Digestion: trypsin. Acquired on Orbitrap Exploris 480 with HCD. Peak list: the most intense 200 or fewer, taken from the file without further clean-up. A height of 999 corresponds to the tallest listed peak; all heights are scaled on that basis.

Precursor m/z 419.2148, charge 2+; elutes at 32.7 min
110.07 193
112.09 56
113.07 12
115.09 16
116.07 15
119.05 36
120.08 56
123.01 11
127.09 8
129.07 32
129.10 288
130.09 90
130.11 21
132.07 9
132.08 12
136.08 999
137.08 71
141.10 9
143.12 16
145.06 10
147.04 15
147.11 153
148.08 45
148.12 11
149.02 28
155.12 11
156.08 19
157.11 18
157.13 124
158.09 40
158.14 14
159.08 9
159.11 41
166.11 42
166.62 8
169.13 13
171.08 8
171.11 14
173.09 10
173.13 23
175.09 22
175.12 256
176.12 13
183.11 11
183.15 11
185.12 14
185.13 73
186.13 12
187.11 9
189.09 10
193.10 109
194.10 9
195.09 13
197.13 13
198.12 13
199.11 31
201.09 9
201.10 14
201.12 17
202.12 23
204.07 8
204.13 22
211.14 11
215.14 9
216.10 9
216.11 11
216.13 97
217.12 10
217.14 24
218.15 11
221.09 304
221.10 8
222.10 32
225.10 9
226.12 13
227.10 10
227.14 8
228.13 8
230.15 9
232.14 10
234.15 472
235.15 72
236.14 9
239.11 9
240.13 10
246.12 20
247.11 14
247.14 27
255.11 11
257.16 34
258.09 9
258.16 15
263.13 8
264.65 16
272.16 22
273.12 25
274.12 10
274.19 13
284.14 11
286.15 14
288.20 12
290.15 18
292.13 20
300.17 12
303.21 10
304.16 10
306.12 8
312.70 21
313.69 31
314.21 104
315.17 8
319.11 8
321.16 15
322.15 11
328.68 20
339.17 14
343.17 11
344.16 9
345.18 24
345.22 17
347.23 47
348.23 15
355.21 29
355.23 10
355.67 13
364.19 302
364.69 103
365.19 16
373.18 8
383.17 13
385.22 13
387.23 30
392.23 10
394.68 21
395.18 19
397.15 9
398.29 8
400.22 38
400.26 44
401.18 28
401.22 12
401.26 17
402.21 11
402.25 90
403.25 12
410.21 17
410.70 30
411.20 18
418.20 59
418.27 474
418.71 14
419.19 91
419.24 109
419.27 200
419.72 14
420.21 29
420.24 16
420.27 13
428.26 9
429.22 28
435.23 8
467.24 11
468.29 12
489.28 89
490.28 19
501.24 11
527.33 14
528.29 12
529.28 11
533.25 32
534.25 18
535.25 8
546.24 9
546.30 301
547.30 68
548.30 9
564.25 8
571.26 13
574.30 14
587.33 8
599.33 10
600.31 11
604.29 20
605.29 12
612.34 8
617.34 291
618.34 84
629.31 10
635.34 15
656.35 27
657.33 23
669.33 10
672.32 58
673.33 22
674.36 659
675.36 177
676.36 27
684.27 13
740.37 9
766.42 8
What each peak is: [(175.12, "y1"), (274.19, "y2"), (345.22, "y3"), (402.25, "y4"), (489.28, "y5"), (546.30, "y6"), (617.34, "y7"), (674.36, "y8"), (221.09, "b2"), (292.13, "b3"), (157.11, "y1-18"), (158.09, "y1-17"), (257.16, "y2-17"), (385.22, "y4-17"), (236.14, "y5-18^2"), (528.29, "y6-18"), (529.28, "y6-17"), (264.65, "y6-18^2"), (599.33, "y7-18"), (600.31, "y7-17"), (300.17, "y7-18^2"), (656.35, "y8-18"), (657.33, "y8-17"), (328.68, "y8-18^2"), (193.10, "a2"), (410.21, "prec-18^2"), (410.70, "prec-17^2"), (129.07, "internal GA"), (143.12, "internal AV-28"), (145.06, "internal GS"), (171.11, "internal AV"), (216.10, "internal AGS"), (228.13, "internal GAV"), (273.12, "internal GAGS"), (315.17, "internal SGAV"), (112.09, "immonium R-17"), (136.08, "immonium Y"), (137.08, "immonium Y isotope"), (176.12, "y1 isotope"), (194.10, "a2 isotope"), (222.10, "b2 isotope"), (403.25, "y4 isotope"), (411.20, "prec-17^2 isotope"), (490.28, "y5 isotope"), (547.30, "y6 isotope"), (548.30, "y6 2nd isotope"), (618.34, "y7 isotope"), (675.36, "y8 isotope"), (676.36, "y8 2nd isotope")]
Leading candidate: YGAGSGAVR
Match confidence: high, 99%
PTMs: none
Theoretical neutral mass: 836.4141 Da
Bond coverage: 8 of 8
Neutral mass: 836.415 Da